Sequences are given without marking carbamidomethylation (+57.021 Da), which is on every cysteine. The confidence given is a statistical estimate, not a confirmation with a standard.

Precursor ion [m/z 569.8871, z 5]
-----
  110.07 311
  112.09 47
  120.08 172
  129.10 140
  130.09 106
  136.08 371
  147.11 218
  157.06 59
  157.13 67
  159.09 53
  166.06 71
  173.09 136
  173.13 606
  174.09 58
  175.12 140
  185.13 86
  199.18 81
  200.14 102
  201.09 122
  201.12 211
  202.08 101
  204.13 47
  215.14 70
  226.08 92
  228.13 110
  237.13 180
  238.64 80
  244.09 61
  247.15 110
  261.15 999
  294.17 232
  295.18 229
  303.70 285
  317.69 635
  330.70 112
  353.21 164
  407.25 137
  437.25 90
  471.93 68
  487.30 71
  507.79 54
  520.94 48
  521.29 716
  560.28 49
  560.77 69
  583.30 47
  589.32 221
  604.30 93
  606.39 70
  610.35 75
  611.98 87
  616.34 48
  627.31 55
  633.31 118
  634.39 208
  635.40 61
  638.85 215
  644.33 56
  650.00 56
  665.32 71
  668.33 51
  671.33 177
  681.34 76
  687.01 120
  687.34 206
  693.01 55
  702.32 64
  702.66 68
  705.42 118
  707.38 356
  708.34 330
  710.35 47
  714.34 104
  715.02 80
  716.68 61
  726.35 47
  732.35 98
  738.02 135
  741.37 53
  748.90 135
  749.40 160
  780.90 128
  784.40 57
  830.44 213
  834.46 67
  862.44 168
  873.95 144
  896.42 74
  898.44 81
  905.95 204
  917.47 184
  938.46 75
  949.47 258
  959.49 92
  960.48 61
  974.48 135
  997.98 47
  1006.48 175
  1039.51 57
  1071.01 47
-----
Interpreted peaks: [(261.15, "b4++"), (521.29, "b4"), (317.69, "b5++"), (136.08, "imm(Y)"), (707.38, "y11++"), (110.07, "imm(H)"), (949.47, "y15++"), (294.17, "b2"), (589.32, "y9++"), (638.85, "y10++"), (830.44, "y13-CH4SO++"), (634.39, "b5"), (905.95, "y14++"), (917.47, "y15-CH4SO++"), (237.13, "HV internal"), (671.33, "y16+++"), (1006.48, "y16++"), (862.44, "y13++"), (353.21, "b6++"), (749.40, "y12-CH4SO++ 13C"), (873.95, "y14-CH4SO++"), (175.12, "y1"), (407.25, "b3"), (173.09, "AE-CO internal"), (974.48, "y16-CH4SO++"), (748.90, "y12-CH4SO++"), (738.02, "y18+++"), (780.90, "y12++"), (201.09, "AE internal"), (633.31, "y15+++"), (705.42, "b6"), (228.13, "LN internal"), (714.34, "y17+++"), (200.14, "LN-CO internal"), (202.08, "NS internal"), (604.30, "y14+++"), (226.08, "EN-H2O internal"), (185.13, "LA internal"), (487.30, "y4"), (606.39, "a5"), (471.93, "y11+++"), (157.13, "LA-CO internal"), (834.46, "b7"), (244.09, "EN internal"), (174.09, "NS-CO internal"), (507.79, "y8++"), (616.34, "y5"), (520.94, "y12+++"), (112.09, "imm(R-NH3)"), (997.98, "y16-NH3++"), (204.13, "b3++"), (1071.01, "y17++")]
Top hit: RHLNLAENSSYM[Oxidation]HVYRELEQAIR (99%)
Modifications: oxidation on M12
Precursor mass error: -3.4 ppm
Matched intensity: 64%
Backbone bonds with an ion: 17 of 22
Protein's organism: Mus musculus
Stretches of unproven order: R1-H2, R16-L18, Q20-I22

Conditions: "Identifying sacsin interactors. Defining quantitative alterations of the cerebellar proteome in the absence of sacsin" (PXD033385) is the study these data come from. Species in the dataset: Homo sapiens and Mus musculus. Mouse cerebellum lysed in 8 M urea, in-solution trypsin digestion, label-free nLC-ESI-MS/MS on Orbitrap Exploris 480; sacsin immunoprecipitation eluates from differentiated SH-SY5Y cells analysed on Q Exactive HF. Experimental condition: strain: C57BL/6; material: cerebellum; genotype: Sacs knockout; extract: whole tissue lysate (8 M urea); method: Orbitrap Exploris 480. Protease for the digest: trypsin. Fragmentation was done with HCD.